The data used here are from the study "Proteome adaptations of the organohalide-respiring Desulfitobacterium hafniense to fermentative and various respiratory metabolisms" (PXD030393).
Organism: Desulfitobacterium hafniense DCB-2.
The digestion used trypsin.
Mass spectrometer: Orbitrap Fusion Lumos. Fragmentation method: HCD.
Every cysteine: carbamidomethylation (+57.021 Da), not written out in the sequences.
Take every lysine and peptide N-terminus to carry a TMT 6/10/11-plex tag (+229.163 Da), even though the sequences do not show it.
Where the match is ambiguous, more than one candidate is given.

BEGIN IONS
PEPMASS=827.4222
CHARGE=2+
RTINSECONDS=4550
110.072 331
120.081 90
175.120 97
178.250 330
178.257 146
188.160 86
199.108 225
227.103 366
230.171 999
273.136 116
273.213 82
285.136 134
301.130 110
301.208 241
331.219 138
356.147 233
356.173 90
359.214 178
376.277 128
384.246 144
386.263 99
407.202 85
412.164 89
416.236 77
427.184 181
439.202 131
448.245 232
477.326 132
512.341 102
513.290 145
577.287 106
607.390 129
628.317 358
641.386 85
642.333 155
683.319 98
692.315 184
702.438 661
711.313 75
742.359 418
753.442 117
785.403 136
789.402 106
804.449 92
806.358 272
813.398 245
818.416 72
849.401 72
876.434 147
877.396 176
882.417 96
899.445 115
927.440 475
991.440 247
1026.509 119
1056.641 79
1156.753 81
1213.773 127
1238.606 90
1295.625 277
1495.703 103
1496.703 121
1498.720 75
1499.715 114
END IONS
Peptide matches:
#1 EGPEFSLSASSTGR (confidence 0.90)
Modifications: only the fixed ones | Chemical formula: C67[13C]4H113N18[15N]O26 | Theoretical neutral mass: 1652.8209 Da | Error: +5.4 ppm | Share of listed intensity explained: 23% | Bond coverage: 7 of 13 | Neutral mass: 1652.830 Da
What each peak is: 120.081 = imm. F, 175.120 = y1, 230.171 = cleaved tag, 331.219 = a1, 359.214 = b1, 416.236 = b2, 513.290 = b3, 642.333 = b4, 789.402 = b5, 818.416 = prec-H2O²⁺, 876.434 = b6, 1238.606 = y12, 1295.625 = y13